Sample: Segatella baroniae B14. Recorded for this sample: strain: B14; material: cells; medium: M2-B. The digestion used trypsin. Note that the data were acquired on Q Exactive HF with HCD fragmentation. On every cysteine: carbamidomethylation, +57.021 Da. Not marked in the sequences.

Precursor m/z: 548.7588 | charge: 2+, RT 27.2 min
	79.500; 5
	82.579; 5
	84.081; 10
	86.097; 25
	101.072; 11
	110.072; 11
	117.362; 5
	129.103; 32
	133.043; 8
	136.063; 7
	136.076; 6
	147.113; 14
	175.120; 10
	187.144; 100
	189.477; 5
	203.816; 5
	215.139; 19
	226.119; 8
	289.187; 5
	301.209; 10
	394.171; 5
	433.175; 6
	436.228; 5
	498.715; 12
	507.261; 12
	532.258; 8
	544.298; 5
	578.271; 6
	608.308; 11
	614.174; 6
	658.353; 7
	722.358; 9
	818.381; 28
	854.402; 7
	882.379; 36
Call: TICNTAM(ox)AAK (0.99)
Mods: oxidation on M7 | Calculated monoisotopic mass: 1095.5053 Da | Error: -2.0 ppm | Protein: Xaa-Pro aminopeptidase (pepP, D8DZF0) | Location: 158-167 | Organism: Segatella baroniae | Order not fixed by the main ion series: T1-I2
Labelled peaks: immonium K-NH3 at 84.081, immonium L/I at 86.097, y1-H2O at 129.103, immonium C(cam) at 133.043, y1 at 147.113, a2 at 187.144, b2 at 215.139, y3 at 289.187, y4 at 436.228, y5 at 507.261, y6 at 608.308, y7-CH4SO at 658.353, y7 at 722.358, y8-CH4SO at 818.381, y8 at 882.379